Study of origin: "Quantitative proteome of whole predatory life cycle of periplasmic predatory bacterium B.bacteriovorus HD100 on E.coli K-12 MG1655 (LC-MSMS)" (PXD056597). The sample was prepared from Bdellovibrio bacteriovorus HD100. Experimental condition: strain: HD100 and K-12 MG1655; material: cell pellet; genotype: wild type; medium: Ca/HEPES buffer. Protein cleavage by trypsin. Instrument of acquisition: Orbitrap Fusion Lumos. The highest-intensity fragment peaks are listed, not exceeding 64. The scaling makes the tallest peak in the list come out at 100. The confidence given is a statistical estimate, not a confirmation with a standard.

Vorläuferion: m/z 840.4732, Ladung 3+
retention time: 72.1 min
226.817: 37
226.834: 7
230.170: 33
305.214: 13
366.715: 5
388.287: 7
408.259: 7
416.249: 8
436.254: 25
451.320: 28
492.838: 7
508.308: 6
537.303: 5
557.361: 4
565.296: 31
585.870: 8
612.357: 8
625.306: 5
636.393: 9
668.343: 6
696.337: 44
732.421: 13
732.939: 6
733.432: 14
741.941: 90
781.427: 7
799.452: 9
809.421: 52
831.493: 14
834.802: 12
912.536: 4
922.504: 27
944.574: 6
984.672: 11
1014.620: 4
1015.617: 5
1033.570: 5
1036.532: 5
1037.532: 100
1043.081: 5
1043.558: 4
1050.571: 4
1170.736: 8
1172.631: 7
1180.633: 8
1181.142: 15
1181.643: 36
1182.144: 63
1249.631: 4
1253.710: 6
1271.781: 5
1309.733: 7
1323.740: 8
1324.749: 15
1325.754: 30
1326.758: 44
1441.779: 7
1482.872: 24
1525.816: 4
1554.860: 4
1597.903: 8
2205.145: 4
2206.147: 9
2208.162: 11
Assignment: [TMTpro]-MEMLIDPNTGETK[TMTpro]K[TMTpro]
Confidence: almost certain, 99%
Mods: a TMTpro tag on the N-terminus, a TMTpro tag on K13 and a TMTpro tag on K14 | Monoisotopic mass: 2518.3957 Da | Matched intensity: 55% | Cleavages seen: 11 of 13 | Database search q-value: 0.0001 | From protein: DUF3108 domain-containing protein (Bd0042, Q6MRN3) | Residues: 93-106 | Species: Bdellovibrio bacteriovorus | Measured neutral mass: 2518.398 Da
Fragment ions:
226.817: 37 = ?
226.834: 7 = ?
230.170: 33 = ?
305.214: 13 = intact tag
366.715: 5 = ?
388.287: 7 = ?
408.259: 7 = a1
416.249: 8 = ?
436.254: 25 = b1
451.320: 28 = y1
492.838: 7 = y3++
508.308: 6 = ?
537.303: 5 = a2
557.361: 4 = y4++
565.296: 31 = b2
585.870: 8 = y5++
612.357: 8 = ?
625.306: 5 = ?
636.393: 9 = y6++
668.343: 6 = a3
696.337: 44 = b3
732.421: 13 = ?
732.939: 6 = y8-H2O++
733.432: 14 = y8-NH3++
741.941: 90 = y8++
781.427: 7 = a4
799.452: 9 = y9++
809.421: 52 = b4
831.493: 14 = ?
834.802: 12 = p-NH3+++
912.536: 4 = y11++
922.504: 27 = b5
944.574: 6 = ?
984.672: 11 = y3
1014.620: 4 = ?
1015.617: 5 = ?
1033.570: 5 = y13-H2O++
1036.532: 5 = ?
1037.532: 100 = b6
1043.081: 5 = ?
1043.558: 4 = ?
1050.571: 4 = ?
1170.736: 8 = y5
1172.631: 7 = ?
1180.633: 8 = ?
1181.142: 15 = ?
1181.643: 36 = ?
1182.144: 63 = ?
1249.631: 4 = ?
1253.710: 6 = ?
1271.781: 5 = y6
1309.733: 7 = ?
1323.740: 8 = ?
1324.749: 15 = ?
1325.754: 30 = ?
1326.758: 44 = ?
1441.779: 7 = ?
1482.872: 24 = y8
1525.816: 4 = ?
1554.860: 4 = ?
1597.903: 8 = y9
2205.145: 4 = ?
2206.147: 9 = ?
2208.162: 11 = ?